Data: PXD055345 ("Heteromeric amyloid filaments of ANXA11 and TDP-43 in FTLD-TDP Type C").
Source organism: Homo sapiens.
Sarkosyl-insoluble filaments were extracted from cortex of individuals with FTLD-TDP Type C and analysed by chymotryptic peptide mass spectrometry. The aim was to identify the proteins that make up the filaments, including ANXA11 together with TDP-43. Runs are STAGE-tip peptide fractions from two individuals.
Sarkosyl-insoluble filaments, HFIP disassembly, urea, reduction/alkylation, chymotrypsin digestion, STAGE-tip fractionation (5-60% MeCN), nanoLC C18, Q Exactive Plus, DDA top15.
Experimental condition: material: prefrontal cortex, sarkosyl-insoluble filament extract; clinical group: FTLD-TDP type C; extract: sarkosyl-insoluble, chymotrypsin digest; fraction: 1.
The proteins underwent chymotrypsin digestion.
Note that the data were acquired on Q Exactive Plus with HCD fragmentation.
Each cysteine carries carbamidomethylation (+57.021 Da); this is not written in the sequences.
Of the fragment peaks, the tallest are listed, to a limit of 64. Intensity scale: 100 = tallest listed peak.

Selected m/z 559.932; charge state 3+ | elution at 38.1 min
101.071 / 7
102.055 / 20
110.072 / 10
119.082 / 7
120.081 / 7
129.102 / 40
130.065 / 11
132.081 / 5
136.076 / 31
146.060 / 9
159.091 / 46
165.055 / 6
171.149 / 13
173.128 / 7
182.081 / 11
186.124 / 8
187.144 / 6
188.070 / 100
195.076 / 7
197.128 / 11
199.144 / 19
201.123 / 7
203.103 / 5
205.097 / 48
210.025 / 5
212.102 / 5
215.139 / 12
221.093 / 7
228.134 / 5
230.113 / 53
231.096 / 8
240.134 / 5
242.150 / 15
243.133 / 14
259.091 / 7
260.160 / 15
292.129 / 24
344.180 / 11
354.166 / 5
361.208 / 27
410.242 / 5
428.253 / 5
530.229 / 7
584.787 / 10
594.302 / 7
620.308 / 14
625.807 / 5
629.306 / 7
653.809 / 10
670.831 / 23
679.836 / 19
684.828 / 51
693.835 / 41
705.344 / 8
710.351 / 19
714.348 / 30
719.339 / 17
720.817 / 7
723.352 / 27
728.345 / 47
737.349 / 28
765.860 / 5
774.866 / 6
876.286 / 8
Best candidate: EEIANRSRTEAESW (prob. 90%)
PTMs: none
Chemical formula: C69H108N22O27
Theoretical neutral mass: 1676.7754 Da
Protein match: Keratin, type II cytoskeletal 5 (KRT5, P13647)
Location: 347-360
Protein's organism: Homo sapiens
Measured neutral mass: 1676.774 Da
Residues whose order the peaks leave open: A4-A11
Peak annotations: 205.097: y1; 292.129: y2; 653.809: y11++; 710.351: y12++; 774.866: y13++; 259.091: b2; 629.306: b11++; 693.835: b12++; 737.349: b13++; 765.860: y13-H2O++; 354.166: b3-H2O; 584.787: b10-H2O++; 620.308: b11-H2O++; 684.828: b12-H2O++; 728.345: b13-H2O++; 102.055: a1; 231.096: a2; 344.180: a3; 159.091: W immonium